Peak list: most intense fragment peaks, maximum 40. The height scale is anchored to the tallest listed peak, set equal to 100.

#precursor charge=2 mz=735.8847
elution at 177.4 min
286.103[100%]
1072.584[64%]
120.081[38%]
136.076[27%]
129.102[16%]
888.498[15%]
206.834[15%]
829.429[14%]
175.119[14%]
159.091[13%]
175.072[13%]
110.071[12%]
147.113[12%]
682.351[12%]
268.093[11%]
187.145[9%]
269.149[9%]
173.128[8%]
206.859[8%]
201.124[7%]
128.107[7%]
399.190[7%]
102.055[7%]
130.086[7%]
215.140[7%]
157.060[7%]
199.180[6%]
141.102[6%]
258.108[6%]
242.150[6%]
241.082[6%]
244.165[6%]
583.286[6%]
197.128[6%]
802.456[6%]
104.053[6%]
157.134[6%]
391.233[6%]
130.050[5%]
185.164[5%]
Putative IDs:
#1 [+42.0106]-DQIPSPGLMVFPK (confidence 0.99)
Chemical formula: C68H107N15O19S
Calculated mass: 1469.7588 Da
Precursor error: -2.7 ppm
Share of listed intensity explained: 57%
Bond coverage: 6 of 12
From protein: Sodium/potassium-transporting ATPase subunit beta-3 (ATP1B3, P54709)
Residues: 74-86
Taxon: Homo sapiens
Precursor neutral mass: 1469.755 Da
Order not fixed by the main ion series: D1-Q2, P4-S5, P6-V10
Fragment matches: [(147.113, "y1"), (244.165, "y2"), (391.233, "y3"), (888.498, "y8"), (1072.584, "y10"), (286.103, "b2"), (399.190, "b3"), (129.102, "y1-18"), (130.086, "y1-17"), (268.093, "b2-18"), (130.050, "a1"), (258.108, "a2"), (242.150, "internal-QI"), (583.286, "internal-PSPGLM"), (104.053, "immonium M"), (120.081, "immonium F")]

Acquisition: The sample is from Homo sapiens. Conditions of this sample: strain: OVISE; material: cultured cells; genotype: ARID1A mutant with tet-inducible wild-type ARID1A; treatment: vehicle (DMSO); time: 96 h; medium: RPMI 1640 with 10% fetal calf serum. Enzyme used for proteolysis: trypsin. Fragmentation type: HCD.